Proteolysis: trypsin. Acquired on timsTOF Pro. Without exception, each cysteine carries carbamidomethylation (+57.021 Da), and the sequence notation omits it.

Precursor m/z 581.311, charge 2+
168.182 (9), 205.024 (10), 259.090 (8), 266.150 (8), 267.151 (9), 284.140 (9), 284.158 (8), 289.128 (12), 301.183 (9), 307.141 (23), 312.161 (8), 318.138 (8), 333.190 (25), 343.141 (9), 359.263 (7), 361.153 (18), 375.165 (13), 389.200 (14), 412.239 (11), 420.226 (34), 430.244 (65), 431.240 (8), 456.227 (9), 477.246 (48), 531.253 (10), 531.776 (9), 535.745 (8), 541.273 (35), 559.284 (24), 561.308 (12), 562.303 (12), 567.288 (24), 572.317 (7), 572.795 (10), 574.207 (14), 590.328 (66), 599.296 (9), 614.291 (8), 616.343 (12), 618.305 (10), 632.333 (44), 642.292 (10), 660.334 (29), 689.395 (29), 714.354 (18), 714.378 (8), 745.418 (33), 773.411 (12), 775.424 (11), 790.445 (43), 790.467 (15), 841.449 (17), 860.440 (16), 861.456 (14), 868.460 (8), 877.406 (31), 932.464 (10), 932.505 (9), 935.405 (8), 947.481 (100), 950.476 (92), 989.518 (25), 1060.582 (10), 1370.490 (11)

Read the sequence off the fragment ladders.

Charge 2+ and m/z 581.311 put the neutral mass of the precursor at 1160.607 Da.

With water plus a proton (19.018) as the starting point, the y ladder from the C-terminus reads:
y2 333.190: +314.172 = tentatively K + W, order unknown
y3 430.244: +97.054 = P
y4 559.284: +129.040 = E
y5 660.334: +101.050 = T
y6 773.411: +113.077 = L/I
y7 860.440: +87.029 = S
y8 947.481: +87.041 = S
y9 1060.582: +113.101 = L/I
Step from the final y ion to the whole peptide (MH+): 101.03 = T

Together the steps give TLSSLTEP{314.172}, with each open stretch written as its mass. I and L are not distinguished.

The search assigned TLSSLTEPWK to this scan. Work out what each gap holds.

314.172: WK, 314.174 by calculation
Its calculated mass is 1160.608 Da, and the precursor gives 1160.607.

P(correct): 99%
Annotated peaks: y2 333.190, y3 430.244, y4 559.284, y5 660.334, y6 773.411, y7 860.440, y8 947.481, y9 1060.582, b4 389.200, y4-H2O 541.273, b3-H2O 284.158, b7-H2O 714.378, precursor-H2O++ 572.317, precursor-NH3++ 572.795